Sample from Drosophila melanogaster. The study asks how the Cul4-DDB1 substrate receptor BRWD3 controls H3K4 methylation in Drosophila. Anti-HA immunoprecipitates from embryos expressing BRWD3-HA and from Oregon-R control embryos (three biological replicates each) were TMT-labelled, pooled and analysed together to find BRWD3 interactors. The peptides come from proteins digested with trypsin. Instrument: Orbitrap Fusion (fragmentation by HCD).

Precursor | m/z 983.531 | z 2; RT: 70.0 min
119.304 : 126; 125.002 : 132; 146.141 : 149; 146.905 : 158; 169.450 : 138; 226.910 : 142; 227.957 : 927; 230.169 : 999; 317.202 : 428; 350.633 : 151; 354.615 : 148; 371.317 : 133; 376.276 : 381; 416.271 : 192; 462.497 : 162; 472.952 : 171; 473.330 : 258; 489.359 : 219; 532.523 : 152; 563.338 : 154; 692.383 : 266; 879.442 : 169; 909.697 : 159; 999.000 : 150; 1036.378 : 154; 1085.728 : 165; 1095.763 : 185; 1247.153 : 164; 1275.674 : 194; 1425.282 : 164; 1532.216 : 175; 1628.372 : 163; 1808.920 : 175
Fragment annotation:
376.276,y1
489.359,y2
317.202,b1
416.271,b2
563.338,b3
692.383,b4
230.169,cleaved tag
Candidate peptides:
* (tmt)-SVFEGELNEENLK(tmt): confident, 99%
PTMs: a TMT 6/10/11-plex tag on the N-terminus and a TMT 6/10/11-plex tag on K13 | Chemical formula: C81[13C]8H142N18[15N]2O29 | Theoretical neutral mass: 1965.0461 Da | Bonds covered: 6 of 12 | Protein match: Protein disulfide-isomerase (Pdi, P54399) | Protein positions: 214-226 | Precursor neutral mass: 1965.047 Da | Residues whose order the peaks leave open: G5-N11